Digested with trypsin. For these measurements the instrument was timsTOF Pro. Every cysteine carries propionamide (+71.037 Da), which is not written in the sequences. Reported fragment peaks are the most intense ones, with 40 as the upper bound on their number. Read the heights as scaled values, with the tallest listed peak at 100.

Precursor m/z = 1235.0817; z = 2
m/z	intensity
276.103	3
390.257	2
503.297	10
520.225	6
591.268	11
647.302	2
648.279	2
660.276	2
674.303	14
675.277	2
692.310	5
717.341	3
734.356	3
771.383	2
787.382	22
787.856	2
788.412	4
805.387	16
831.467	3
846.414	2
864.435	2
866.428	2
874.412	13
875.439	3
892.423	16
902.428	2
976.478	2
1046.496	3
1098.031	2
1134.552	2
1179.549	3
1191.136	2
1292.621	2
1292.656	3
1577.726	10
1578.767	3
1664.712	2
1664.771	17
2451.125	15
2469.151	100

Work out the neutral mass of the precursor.
2468.149 Da. Working: subtract the proton mass 1.00728 from the m/z, then multiply by 2.

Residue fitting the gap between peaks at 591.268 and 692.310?
Between the peaks lies a gap of 101.042, matching threonine (T), for which the residue mass is 101.048.

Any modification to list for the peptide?
None to report.

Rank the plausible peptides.
TCMIATISPGMASCENTLNTLR
Reliability: 0.99

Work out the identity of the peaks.
503.297: y4; 831.467: y7; 1134.552: y9; 1292.621: y11; 1577.726: y14; 1664.771: y15; 276.103: b2; 520.225: b4; 591.268: b5; 692.310: b6; 805.387: b7; 892.423: b8; 1046.496: b10; 674.303: b6-18; 787.382: b7-18; 874.412: b8-18; 864.435: a8; 2469.151: p

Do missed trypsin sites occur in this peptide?
No site was missed.

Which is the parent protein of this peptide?
Kinesin-like protein KIF2A (KIF2A, O00139), residues 524 to 545.

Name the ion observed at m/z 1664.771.
Peak m/z 1664.771 -> y15: the last 15 residues (SPGMASCENTLNTLR), charge 1+.